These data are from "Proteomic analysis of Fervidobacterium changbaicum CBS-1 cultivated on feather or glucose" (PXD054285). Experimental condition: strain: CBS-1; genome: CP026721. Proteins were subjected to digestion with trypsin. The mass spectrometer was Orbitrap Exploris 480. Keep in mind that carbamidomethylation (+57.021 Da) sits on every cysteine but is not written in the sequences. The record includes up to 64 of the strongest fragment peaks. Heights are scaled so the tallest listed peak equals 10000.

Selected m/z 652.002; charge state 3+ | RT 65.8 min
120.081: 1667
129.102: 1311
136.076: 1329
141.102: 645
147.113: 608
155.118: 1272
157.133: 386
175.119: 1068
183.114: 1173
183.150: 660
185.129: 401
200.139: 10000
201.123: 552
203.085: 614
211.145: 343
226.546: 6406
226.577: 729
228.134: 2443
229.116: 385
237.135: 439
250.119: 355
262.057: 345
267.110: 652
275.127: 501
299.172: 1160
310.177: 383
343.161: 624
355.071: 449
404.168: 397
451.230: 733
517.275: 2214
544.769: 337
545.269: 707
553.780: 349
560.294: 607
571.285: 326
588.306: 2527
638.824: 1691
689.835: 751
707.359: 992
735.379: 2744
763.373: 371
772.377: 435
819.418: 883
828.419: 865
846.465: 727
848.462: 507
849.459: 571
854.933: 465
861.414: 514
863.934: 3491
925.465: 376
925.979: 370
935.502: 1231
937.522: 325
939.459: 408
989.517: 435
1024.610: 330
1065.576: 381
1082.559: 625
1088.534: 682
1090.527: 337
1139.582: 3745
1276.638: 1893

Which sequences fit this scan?
NIAIEHHGFSIFAGVGER
Posterior probability: 0.99

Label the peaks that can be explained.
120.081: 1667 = imm F
129.102: 1311 = ?
136.076: 1329 = ?
141.102: 645 = ?
147.113: 608 = ?
155.118: 1272 = ?
157.133: 386 = internal IA-CO
175.119: 1068 = y1
183.114: 1173 = internal SI-H2O
183.150: 660 = ?
185.129: 401 = internal IA
200.139: 10000 = a2
201.123: 552 = internal SI
203.085: 614 = ?
211.145: 343 = ?
226.546: 6406 = ?
226.577: 729 = ?
228.134: 2443 = b2
229.116: 385 = ?
237.135: 439 = ?
250.119: 355 = ?
262.057: 345 = ?
267.110: 652 = internal EH
275.127: 501 = internal HH
299.172: 1160 = b3
310.177: 383 = ?
343.161: 624 = internal GVGE
355.071: 449 = ?
404.168: 397 = internal EHH
451.230: 733 = internal AIEH
517.275: 2214 = y5
544.769: 337 = b10-H2O²⁺
545.269: 707 = b10-NH3²⁺
553.780: 349 = b10²⁺
560.294: 607 = ?
571.285: 326 = y6-NH3
588.306: 2527 = y6
638.824: 1691 = y12²⁺
689.835: 751 = ?
707.359: 992 = y13²⁺
735.379: 2744 = y7
763.373: 371 = y14-NH3²⁺
772.377: 435 = ?
819.418: 883 = y15-H2O²⁺
828.419: 865 = y15²⁺
846.465: 727 = ?
848.462: 507 = y8
849.459: 571 = ?
854.933: 465 = y16-H2O²⁺
861.414: 514 = ?
863.934: 3491 = y16²⁺
925.465: 376 = ?
925.979: 370 = ?
935.502: 1231 = y9
937.522: 325 = ?
939.459: 408 = ?
989.517: 435 = ?
1024.610: 330 = ?
1065.576: 381 = ?
1082.559: 625 = y10
1088.534: 682 = b10-H2O
1090.527: 337 = ?
1139.582: 3745 = y11
1276.638: 1893 = y12

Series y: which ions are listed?
y1, y5, y6, y7, y8, y9, y10, y11, y12, y13, y15 and y16.

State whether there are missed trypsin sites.
It has none.

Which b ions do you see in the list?
b2, b3 and b10.